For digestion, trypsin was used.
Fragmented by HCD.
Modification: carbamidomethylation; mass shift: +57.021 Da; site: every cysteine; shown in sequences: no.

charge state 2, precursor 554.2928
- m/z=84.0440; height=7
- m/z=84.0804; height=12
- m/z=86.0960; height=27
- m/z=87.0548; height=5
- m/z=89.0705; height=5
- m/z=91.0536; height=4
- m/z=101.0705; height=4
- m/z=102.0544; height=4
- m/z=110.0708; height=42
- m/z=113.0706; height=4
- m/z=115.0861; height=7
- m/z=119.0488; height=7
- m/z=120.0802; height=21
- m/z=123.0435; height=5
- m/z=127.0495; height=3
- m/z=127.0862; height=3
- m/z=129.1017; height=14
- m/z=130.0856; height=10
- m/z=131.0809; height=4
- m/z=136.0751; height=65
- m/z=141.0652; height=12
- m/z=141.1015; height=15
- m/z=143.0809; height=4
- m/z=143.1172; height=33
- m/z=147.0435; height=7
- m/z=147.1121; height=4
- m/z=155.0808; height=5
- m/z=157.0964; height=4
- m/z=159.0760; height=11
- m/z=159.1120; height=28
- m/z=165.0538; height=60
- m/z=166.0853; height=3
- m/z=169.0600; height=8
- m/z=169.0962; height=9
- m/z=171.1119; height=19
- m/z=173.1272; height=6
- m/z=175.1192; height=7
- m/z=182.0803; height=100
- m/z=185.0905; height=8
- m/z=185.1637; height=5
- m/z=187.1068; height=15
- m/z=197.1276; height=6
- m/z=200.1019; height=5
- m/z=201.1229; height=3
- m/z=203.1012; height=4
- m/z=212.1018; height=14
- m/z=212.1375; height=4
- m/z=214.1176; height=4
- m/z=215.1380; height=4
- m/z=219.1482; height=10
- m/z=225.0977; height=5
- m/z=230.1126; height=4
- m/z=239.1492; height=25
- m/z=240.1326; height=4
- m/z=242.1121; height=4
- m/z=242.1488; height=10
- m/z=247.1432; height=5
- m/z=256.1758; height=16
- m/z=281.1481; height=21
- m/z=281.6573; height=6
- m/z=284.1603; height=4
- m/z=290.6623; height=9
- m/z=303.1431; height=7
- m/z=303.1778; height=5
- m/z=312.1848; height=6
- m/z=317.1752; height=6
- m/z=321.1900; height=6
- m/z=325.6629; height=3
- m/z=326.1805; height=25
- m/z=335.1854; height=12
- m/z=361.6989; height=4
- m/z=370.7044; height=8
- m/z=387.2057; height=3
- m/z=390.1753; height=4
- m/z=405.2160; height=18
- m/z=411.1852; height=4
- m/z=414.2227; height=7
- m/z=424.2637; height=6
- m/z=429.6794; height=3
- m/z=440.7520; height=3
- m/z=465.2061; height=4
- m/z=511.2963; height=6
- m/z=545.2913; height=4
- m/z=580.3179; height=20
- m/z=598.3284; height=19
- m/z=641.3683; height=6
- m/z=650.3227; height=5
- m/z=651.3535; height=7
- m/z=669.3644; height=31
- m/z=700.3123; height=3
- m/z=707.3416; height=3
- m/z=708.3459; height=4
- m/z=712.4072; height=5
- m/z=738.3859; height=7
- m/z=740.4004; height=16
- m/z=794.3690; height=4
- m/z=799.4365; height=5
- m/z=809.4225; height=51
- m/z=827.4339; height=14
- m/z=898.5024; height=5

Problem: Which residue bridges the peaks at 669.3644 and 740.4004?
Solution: The gap equals 71.0360 and corresponds to alanine (A), which has a residue mass of 71.0371.

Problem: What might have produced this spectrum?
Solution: VRPASSAASVY
ID confidence: very strong
Lower-ranked matches: nothing close

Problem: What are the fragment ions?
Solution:
y_1	182.0803
y_2	281.1481
b_2	256.1758
b_4	424.2637
b_5	511.2963
b_6	598.3284
b_7	669.3644
b_7(2+)	335.1854
b_8	740.4004
b_8(2+)	370.7044
b_9	827.4339
b_9(2+)	414.2227
b_2-NH3	239.1492
b_5-H2O(2+)	247.1432
b_6-H2O	580.3179
b_6-H2O(2+)	290.6623
b_7-H2O	651.3535
b_7-H2O(2+)	326.1805
b_8-H2O(2+)	361.6989
b_9-H2O	809.4225
b_9-H2O(2+)	405.2160
a_7	641.3683
a_8	712.4072
a_9	799.4365
AA-CO internal	115.0861
AS-CO internal	131.0809
AS-H2O internal	141.0652
PA-CO internal	141.1015
AA internal	143.0809
AS internal	159.0760
SV-CO internal	159.1120
PA internal	169.0962
SV internal	187.1068
SAA-H2O internal	212.1018
SAA internal	230.1126
Y immonium	136.0751